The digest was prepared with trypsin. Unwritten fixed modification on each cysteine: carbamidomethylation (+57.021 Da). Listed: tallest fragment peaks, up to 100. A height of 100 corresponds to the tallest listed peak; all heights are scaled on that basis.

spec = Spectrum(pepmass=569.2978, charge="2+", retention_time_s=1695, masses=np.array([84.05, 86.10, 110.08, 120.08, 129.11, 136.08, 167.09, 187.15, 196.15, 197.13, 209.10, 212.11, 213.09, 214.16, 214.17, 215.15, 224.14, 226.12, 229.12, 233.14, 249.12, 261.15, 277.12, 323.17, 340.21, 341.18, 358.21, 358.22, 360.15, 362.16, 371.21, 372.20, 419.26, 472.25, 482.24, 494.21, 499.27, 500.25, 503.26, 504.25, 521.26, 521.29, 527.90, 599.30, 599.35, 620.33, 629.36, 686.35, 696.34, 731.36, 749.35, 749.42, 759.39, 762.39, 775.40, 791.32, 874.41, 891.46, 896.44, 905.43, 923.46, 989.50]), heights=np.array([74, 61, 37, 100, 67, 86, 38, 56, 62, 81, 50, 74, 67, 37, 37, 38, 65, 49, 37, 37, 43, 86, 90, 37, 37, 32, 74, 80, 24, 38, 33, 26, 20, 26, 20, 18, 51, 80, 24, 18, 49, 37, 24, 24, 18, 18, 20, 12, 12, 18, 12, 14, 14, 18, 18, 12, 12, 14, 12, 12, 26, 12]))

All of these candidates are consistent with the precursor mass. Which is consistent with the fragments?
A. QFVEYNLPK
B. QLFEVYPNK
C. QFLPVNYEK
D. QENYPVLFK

B. Matched b and y ion counts: 1 for A, 6 for B, 1 for C and 1 for D.

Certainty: 99%
Marked peaks:
* 261.15 = y2
* 358.21 = y3
* 521.26 = y4
* 620.33 = y5
* 749.35 = y6
* 896.44 = y7
* 341.18 = y3-NH3
* 503.26 = y4-H2O
* 504.25 = y4-NH3
* 731.36 = y6-H2O
* 224.14 = b2-H2O
* 371.21 = b3-H2O
* 372.20 = b3-NH3
* 500.25 = b4-H2O
* 599.30 = b5-H2O
* 762.39 = b6-H2O
* 214.16 = a2